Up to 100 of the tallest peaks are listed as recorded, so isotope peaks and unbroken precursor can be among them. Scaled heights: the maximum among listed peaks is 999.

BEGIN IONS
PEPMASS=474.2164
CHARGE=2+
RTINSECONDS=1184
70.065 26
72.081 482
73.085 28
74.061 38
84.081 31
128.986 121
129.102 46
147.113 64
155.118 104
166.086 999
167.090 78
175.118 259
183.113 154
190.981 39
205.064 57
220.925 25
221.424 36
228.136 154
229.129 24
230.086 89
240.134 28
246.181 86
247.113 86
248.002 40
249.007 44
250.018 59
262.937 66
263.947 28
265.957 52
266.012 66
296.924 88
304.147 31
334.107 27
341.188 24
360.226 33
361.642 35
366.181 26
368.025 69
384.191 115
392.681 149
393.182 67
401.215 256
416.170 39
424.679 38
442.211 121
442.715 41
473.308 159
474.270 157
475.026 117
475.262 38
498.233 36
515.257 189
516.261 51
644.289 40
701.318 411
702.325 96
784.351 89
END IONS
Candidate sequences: {"VM[Oxidation]GENPER": "99%"}
Elemental formula: C37H62N12O15S
Calculated mass: 946.4178 Da
Precursor error: +0.4 ppm
Matched intensity: 45%
From protein: PTS system mannose-specific EIIAB component (manL, A0A0H2ZLY8)
Protein's organism: Streptococcus pneumoniae
Measured neutral mass: 946.418 Da
Order not shown by the fragments: P6-E7
Assigned peaks: 175.118 -> y1 | 401.215 -> y3 | 515.257 -> y4 | 644.289 -> y5 | 701.318 -> y6 | 424.679 -> y7²⁺ | 247.113 -> b2 | 384.191 -> y3-NH3 | 498.233 -> y4-NH3 | 784.351 -> y7-CH4SO | 392.681 -> y7-CH4SO²⁺ | 416.170 -> y7-NH3²⁺ | 183.113 -> b2-CH4SO | 240.134 -> b3-CH4SO | 334.107 -> internal-M[Oxidation]GE | 70.065 -> P immonium | 72.081 -> V immonium | 73.085 -> V immonium 13C | 393.182 -> y7-CH4SO²⁺ 13C | 516.261 -> y4 13C | 702.325 -> y6 13C

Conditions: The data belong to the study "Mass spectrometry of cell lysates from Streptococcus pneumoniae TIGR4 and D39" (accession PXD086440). Species listed for the study: Streptococcus pneumoniae TIGR4 and Streptococcus pneumoniae D39. Recorded for this sample: strain: D39; genotype: wild type; material: cell lysate; extract: size-exclusion fractions 4-5, >10 kDa, SDS-PAGE band. The digestion used trypsin. Instrument and fragmentation method: Q Exactive HF, HCD.